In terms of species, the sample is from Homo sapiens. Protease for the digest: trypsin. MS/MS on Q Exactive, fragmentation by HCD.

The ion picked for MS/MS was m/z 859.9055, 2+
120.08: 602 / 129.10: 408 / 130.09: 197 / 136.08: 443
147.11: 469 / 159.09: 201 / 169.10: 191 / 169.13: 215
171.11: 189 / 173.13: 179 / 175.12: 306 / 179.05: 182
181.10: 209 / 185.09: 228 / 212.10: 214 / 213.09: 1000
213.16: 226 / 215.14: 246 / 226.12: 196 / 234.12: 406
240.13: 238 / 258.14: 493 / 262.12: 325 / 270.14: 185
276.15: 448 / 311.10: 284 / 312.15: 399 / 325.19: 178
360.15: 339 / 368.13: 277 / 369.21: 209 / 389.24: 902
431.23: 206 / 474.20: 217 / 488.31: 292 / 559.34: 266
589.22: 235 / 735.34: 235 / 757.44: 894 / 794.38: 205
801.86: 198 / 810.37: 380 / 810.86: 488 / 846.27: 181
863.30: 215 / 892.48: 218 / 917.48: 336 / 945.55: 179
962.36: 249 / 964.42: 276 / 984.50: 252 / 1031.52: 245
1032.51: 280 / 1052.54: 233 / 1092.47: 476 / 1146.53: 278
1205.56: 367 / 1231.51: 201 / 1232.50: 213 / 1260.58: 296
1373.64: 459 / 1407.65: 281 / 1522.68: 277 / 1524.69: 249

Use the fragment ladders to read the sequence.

Taking the precursor at m/z 859.9055 with its charge of 2+, we get a neutral mass of 1717.796 Da.

For the y series, read from the C-terminus and start from water plus a proton (19.018):
y1 147.11: +128.09 = K
y2 276.15: +129.04 = E
y3 389.24: +113.09 = L/I
y4 488.31: +99.07 = V
y5 559.34: +71.03 = A
y7 757.44: +198.10 = a gap consistent with P + T
y8 917.48: +160.04 = C(+57.02)
y9 1031.52: +114.04 = N
y10 1146.53: +115.01 = D
y11 1260.58: +114.05 = N
y12 1407.65: +147.07 = F
y13 1522.68: +115.03 = D
From the last y ion to the whole peptide (MH+): 196.12 = a gap consistent with P + V

b ions read from the N-terminal end; the starting point is a proton (1.007):
b? 312.15: +311.14 = an unresolved gap
b? 962.36: +650.21 = an unresolved gap

What the steps support is <196.12>DFNDNC[+57.0215]<198.10>AVLEK; they leave the rest open. Read L as L or I.

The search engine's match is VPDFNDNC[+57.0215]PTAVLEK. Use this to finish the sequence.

- VP: calculated 196.121, observed 196.12
- PT: calculated 198.100, observed 198.10
Its calculated mass is 1717.798 Da, and the precursor gives 1717.796.

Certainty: 0.99
Annotation: 147.11: y1 | 276.15: y2 | 389.24: y3 | 488.31: y4 | 559.34: y5 | 757.44: y7 | 917.48: y8 | 1031.52: y9 | 1146.53: y10 | 1260.58: y11 | 1407.65: y12 | 1522.68: y13 | 810.37: y14++ | 312.15: b3 | 962.36: b8 | 129.10: y1-H2O | 130.09: y1-NH3 | 258.14: y2-H2O | 801.86: y14-NH3++ | 169.13: a2 | 270.14: internal PTA | 360.15: internal PDF | 369.21: internal PTAV | 474.20: internal PDFN | 589.22: internal PDFND | 120.08: imm(F) | 810.86: y14++ M+1 | 1032.51: y9 M+1